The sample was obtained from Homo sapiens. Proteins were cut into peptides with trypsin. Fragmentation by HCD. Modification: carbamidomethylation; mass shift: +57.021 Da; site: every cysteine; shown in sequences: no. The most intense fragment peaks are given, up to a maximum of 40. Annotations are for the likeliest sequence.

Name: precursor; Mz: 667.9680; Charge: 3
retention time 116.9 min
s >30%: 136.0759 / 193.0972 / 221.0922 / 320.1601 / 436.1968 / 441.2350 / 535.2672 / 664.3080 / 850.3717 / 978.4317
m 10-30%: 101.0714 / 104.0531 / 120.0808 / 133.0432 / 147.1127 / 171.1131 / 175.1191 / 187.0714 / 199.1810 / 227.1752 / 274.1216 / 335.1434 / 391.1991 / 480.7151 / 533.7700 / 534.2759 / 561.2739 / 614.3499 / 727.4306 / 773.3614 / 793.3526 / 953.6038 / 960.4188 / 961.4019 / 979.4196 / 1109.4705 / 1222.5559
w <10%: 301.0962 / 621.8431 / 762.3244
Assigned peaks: 101.0714 [Imm-Q], 104.0531 [Imm-M], 133.0432 [Imm-C(cam)], 136.0759 [Imm-Y], 171.1131 [VA internal], 175.1191 [y1], 187.0714 [GE internal], 193.0972 [a2], 221.0922 [b2], 274.1216 [CL internal], 320.1601 [b3], 391.1991 [b4], 436.1968 [y3], 480.7151 [y8-H2O++], 535.2672 [y4], 664.3080 [y5], 762.3244 [b8-H2O], 793.3526 [y6], 850.3717 [y7], 960.4188 [y8-H2O], 961.4019 [y8-NH3], 978.4317 [y8], 1109.4705 [y9], 1222.5559 [y10]
Peptide matches:
- GYVAAGTCLMQGEEVTCR 0.99
Explained intensity: 69% | Organism: Homo sapiens | Observed mass: 2000.882 Da | Order not shown by the fragments: G1-Y2, A5-C8, T16-C17